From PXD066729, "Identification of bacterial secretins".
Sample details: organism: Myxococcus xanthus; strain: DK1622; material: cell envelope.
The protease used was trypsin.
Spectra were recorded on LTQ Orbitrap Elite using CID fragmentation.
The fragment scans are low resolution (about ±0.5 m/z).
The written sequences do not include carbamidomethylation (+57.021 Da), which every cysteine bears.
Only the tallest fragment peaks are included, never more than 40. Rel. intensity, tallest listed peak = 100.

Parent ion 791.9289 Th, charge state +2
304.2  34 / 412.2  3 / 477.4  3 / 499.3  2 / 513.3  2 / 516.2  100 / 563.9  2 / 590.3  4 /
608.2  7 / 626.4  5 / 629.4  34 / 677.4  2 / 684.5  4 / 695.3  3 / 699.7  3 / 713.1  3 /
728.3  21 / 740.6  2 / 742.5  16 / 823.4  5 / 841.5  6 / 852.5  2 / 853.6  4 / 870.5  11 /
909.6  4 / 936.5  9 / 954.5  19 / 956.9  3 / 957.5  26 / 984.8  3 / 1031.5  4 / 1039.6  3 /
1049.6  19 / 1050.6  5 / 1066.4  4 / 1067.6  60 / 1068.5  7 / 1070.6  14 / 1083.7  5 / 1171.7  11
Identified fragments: y2 = 304.2 | b5 = 412.2 | y4-NH3 = 499.3 | b6 = 513.3 | y4 = 516.2 | b7 = 626.4 | y5 = 629.4 | y12++ = 684.5 | y13++ = 713.1 | y6 = 742.5 | b9 = 841.5 | y7-H2O = 852.5 | y7 = 870.5 | b10-H2O = 936.5 | b10 = 954.5 | y8 = 957.5 | a11 = 1039.6 | b11-H2O = 1049.6 | b11 = 1067.6 | b11 iso1 = 1068.5 | y9 = 1070.6 | y10 = 1171.7
Best match: TGGPVTLSQIIPDER
Conf.: 0.99
Elemental formula: C68H115N19O24; Calculated monoisotopic mass: 1581.8362 Da; Bonds covered: 10 of 14; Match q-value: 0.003; Precursor neutral mass: 1581.843 Da; Cleavage: one end was not made by the enzyme; Residues the ladder does not order: T1-G2, P4-V5, P12-D13, E14-R15